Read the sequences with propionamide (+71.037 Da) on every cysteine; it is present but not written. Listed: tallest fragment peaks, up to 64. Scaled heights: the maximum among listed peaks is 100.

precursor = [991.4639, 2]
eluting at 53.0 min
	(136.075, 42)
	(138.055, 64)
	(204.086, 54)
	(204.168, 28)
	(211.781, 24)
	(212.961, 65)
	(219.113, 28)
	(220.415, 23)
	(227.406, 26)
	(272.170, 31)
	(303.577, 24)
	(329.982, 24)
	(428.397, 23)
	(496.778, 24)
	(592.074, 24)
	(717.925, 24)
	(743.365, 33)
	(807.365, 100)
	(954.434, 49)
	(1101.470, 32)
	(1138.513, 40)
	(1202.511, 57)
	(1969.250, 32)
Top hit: LTYSTTLTM(ox)FPSTNNM(ox)K, 90%
Molecular formula: C85H136N20O30S2 | Monoisotopic mass: 1980.9173 Da | Share of listed intensity explained: 40% | Backbone bonds with an ion: 4 of 16 | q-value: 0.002 | Neutral mass: 1980.913 Da | Residues whose order the peaks leave open: L1-L7, P11-K17
Assignments:
- imm(Y), 136.075
- y7-64, 743.365
- y7, 807.365
- y8, 954.434
- y9, 1101.470
- y10-64, 1138.513
- y10, 1202.511

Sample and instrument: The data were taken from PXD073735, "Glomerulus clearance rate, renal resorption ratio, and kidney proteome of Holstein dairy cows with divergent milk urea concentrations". The biological source of the sample is Bos taurus. Sample conditions: strain: German Holstein; material: kidney cortex and medulla; medium: total mixed ration, 15% crude protein. Digestion of the proteins employed trypsin. The instrument used was Q Exactive HF.